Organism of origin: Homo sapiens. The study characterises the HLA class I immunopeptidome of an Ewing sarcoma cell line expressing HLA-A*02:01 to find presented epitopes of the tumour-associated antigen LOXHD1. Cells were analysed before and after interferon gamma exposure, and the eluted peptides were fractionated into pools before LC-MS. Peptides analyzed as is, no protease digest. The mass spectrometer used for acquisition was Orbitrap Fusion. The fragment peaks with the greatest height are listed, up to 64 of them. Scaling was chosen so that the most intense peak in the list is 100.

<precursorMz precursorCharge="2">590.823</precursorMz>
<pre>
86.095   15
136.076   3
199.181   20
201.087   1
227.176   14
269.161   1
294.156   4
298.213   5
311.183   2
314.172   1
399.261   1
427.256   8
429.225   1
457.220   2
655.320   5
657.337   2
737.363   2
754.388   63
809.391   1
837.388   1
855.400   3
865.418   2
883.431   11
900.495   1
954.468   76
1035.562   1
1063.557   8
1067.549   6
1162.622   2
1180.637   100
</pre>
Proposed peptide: IIAEPGRYYV
Chance of being right: 99%
Close rivals: none
Modified residues: none | Monoisotopic mass: 1179.6288 Da | Backbone bonds with an ion: 7 of 9 | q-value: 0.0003 | Source protein: Ornithine decarboxylase (ODC1, P11926) | Precursor neutral mass: 1179.631 Da | Residues whose order the peaks leave open: G6-Y8
Fragment annotation: 86.095 is imm(L/I), 136.076 is imm(Y), 199.181 is a2, 201.087 is internal-AE, 227.176 is b2, 298.213 is b3, 311.183 is internal-PGR, 314.172 is internal-IAE, 399.261 is a4, 427.256 is b4, 657.337 is y5, 737.363 is y6-NH3, 754.388 is y6, 865.418 is y7-H2O, 883.431 is y7, 900.495 is b8, 954.468 is y8, 1035.562 is a9, 1063.557 is b9, 1067.549 is y9, 1180.637 is p